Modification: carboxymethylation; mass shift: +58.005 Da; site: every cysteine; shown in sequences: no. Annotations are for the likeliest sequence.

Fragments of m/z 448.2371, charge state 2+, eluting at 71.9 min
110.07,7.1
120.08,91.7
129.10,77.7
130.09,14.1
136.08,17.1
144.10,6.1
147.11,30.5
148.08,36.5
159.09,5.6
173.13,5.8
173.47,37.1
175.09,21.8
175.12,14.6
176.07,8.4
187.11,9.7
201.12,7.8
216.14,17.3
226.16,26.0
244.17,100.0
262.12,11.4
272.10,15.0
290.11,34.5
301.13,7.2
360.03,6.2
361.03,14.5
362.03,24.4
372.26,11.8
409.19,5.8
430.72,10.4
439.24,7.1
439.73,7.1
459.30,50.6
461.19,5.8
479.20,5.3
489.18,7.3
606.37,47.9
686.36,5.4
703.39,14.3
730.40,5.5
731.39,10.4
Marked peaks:
147.11,y1
244.17,y2
372.26,y3
459.30,y4
606.37,y5
176.07,b1
290.11,b2
129.10,y1-H2O
130.09,y1-NH3
226.16,y2-H2O
703.39,y6-NH3
272.10,b2-H2O
148.08,a1
262.12,a2
409.19,a3
439.24,p-H2O²⁺
216.14,internal SK
120.08,Imm-F
439.73,p-H2O²⁺+i
Candidates, best first:
  (fo)-FNFSKPK (probable)
Modified residues: formylation on the N-terminus
Elemental formula: C43H62N10O11
Precursor error: -0.3 ppm
Intensity explained: 72%
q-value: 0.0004
Source protein: Neuroblast differentiation-associated protein AHNAK (AHNAK, Q09666)
Location: 5717-5723
Species: Homo sapiens

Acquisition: The sample material stems from Homo sapiens. The sample: material: immortalized podocytes, streptavidin pulldown; treatment: BioID bait Rac1; genotype: nucleotide-free mutant. The digestion used trypsin. Instrument of acquisition: Orbitrap Fusion.